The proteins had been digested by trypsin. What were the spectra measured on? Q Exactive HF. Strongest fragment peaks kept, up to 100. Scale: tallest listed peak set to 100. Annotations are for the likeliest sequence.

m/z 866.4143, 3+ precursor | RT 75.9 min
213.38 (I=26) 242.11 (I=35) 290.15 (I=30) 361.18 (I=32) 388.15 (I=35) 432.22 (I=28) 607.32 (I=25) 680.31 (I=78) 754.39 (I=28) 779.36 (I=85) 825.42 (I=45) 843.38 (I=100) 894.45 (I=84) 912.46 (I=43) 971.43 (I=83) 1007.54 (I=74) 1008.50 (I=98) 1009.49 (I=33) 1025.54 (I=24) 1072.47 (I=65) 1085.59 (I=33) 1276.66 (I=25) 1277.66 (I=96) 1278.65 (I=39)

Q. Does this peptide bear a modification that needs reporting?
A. Yes: oxidation on M20.

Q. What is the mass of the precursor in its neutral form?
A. Taking the proton mass 1.00728 off the m/z and then multiplying by 3 gives 2596.221 Da.

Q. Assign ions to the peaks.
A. 779.36 is y7-CH4SO, 894.45 is b9-H2O, 971.43 is y8, 680.31 is y6, 1007.54 is b10-H2O, 1072.47 is y9, 825.42 is b8, 912.46 is b9, 388.15 is int. GTND, 361.18 is y3, 290.15 is y2, 432.22 is y4, 754.39 is b7, 607.32 is b6, 1025.54 is b10

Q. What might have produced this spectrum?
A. VLAHADFASIGTNDLTQYTM(+15.99)AADR, probability 99%

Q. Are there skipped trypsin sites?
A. Missed cleavages: none.